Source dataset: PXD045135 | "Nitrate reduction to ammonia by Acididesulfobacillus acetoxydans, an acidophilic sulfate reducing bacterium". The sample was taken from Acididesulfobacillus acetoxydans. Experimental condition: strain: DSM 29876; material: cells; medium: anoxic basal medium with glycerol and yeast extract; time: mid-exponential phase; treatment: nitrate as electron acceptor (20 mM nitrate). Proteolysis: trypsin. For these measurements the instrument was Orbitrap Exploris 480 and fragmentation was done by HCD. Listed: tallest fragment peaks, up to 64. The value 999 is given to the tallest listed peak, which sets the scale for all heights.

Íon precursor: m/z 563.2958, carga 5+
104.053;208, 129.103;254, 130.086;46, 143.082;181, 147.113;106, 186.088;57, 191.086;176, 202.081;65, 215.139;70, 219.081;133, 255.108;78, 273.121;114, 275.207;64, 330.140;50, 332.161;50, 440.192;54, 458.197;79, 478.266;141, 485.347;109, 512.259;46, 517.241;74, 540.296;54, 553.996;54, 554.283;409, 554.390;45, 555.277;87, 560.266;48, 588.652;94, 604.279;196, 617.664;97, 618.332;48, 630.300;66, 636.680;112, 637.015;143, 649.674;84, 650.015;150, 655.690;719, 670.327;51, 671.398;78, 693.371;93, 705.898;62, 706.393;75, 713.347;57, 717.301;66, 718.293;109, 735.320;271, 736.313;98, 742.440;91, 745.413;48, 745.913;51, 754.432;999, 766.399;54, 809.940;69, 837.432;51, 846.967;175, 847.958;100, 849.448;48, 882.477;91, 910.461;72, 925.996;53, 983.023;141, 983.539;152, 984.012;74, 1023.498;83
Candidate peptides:
1. SMITGNMIGGSAGQPPKKDEAAGEPLKK | high, 99%
Modified residues: none | Formula: C119H202N34O40S2 | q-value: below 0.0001
Fragment assignments:
- 104.053: Imm-M
- 129.103: y1-H2O
- 130.086: y1-NH3
- 143.082: int. AA
- 147.113: y1
- 186.088: int. GQ
- 191.086: a2
- 202.081: int. GGS
- 215.139: int. IT
- 219.081: b2
- 255.108: int. TGN-H2O
- 273.121: int. TGN
- 275.207: y2
- 332.161: b3
- 485.347: y4
- 588.652: y17 3+
- 604.279: b6
- 617.664: y18 3+
- 636.680: y19 3+
- 637.015: y19 3+ M+1
- 655.690: y20 3+
- 671.398: y6
- 693.371: y21 3+
- 705.898: y13 2+
- 717.301: b7-H2O
- 718.293: b7-NH3
- 735.320: b7
- 742.440: y7
- 745.413: y14-H2O 2+
- 745.913: y14-NH3 2+
- 754.432: y14 2+
- 809.940: y15-NH3 2+
- 846.967: y16 2+
- 882.477: y17 2+
- 925.996: y18 2+
- 983.023: y20 2+